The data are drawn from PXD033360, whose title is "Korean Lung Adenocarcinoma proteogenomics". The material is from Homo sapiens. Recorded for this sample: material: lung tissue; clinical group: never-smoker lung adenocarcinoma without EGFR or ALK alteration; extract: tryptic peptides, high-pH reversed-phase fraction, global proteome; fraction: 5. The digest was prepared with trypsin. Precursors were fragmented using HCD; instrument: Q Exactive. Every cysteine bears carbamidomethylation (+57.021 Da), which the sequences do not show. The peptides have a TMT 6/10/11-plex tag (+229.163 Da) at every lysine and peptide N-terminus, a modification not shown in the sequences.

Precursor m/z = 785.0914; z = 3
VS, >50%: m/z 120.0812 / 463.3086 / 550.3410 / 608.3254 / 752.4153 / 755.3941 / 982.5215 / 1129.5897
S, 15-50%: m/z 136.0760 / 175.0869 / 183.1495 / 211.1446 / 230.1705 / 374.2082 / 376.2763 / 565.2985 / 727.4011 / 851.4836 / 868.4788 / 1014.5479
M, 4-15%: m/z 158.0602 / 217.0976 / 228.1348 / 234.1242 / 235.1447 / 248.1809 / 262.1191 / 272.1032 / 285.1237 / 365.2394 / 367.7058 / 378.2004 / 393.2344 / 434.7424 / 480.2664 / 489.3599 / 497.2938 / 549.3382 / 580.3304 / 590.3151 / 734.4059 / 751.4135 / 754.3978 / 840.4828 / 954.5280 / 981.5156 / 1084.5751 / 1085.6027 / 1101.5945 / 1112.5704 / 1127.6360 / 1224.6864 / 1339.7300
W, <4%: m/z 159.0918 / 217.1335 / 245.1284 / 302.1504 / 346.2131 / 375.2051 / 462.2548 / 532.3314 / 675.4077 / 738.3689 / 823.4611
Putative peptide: YSQFINFPIYVW[+15.9949]SSK, 0.90
Mods: oxidation on W12 | Chemical formula: C109[13C]8H167N21[15N]2O28 | Calculated mass: 2352.2560 Da | Mass error: -1.5 ppm | Explained intensity: 88% | Bond coverage: 14 of 14 | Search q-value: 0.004 | Organism: Homo sapiens | Neutral mass: 2352.252 Da
Fragment annotation: y1 = 376.2763; y2 = 463.3086; y3 = 550.3410; y4 = 752.4153; y5 = 851.4836; y6 = 1014.5479; y7 = 1127.6360; y8 = 1224.6864; b1 = 393.2344; b2 = 480.2664; b3 = 608.3254; b4 = 755.3941; b5 = 868.4788; b6 = 982.5215; b7 = 1129.5897; b9 = 1339.7300; y3-H2O = 532.3314; y4-H2O = 734.4059; y4-H2O^2 = 367.7058; b2-H2O = 462.2548; b3-H2O = 590.3151; b4-NH3 = 738.3689; b7-NH3 = 1112.5704; a1 = 365.2394; a3 = 580.3304; a4 = 727.4011; a5 = 840.4828; a6 = 954.5280; a7 = 1101.5945; internal PI-CO = 183.1495; internal PI = 211.1446; internal FP-CO = 217.1335; internal IN = 228.1348; internal NF-CO = 234.1242; internal FP = 245.1284; internal NF = 262.1191; internal VW[+15.9949] = 302.1504; internal PIY = 374.2082; internal FIN = 375.2051; imm F = 120.0812; imm Y = 136.0760; imm W = 159.0918; whole tag = 230.1705